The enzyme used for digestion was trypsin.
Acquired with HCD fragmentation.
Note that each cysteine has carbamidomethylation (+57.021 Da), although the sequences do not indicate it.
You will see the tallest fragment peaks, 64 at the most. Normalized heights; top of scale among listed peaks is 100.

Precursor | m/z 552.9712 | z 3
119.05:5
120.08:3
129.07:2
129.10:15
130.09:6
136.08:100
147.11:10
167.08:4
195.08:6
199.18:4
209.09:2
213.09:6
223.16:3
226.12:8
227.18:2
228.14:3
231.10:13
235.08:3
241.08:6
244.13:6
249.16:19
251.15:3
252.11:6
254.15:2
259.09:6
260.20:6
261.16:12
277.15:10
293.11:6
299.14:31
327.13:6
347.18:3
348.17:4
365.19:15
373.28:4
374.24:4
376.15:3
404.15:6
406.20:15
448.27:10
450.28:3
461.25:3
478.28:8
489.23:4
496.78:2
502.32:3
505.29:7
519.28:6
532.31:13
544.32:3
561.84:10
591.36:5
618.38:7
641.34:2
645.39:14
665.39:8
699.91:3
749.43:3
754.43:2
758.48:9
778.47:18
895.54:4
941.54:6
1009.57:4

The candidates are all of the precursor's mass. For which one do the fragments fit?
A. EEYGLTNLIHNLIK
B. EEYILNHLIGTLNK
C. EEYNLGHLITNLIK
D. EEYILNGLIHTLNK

Answer B: EEYILNHLIGTLNK.

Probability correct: 0.99
Ions assigned:
ion	m/z
y1-H2O	129.10
y1-NH3	130.09
immonium Y	136.08
y1	147.11
int IL-CO	199.18
int HL-CO	223.16
int IL	227.18
int LN	228.14
a2	231.10
b2-H2O	241.08
y2-NH3	244.13
int YI-CO	249.16
int HL	251.15
int NH	252.11
b2	259.09
y2	261.16
int YI	277.15
int EY	293.11
int LNH	365.19
y3	374.24
b3-H2O	404.15
int EYI	406.20
y8++	448.27
int ILNH	478.28
y9-NH3++	496.78
y9++	505.29
int EYIL	519.28
y5	532.31
y10++	561.84
y11++	618.38
y6	645.39
y12++	699.91
y7	758.48
y8	895.54
y9	1009.57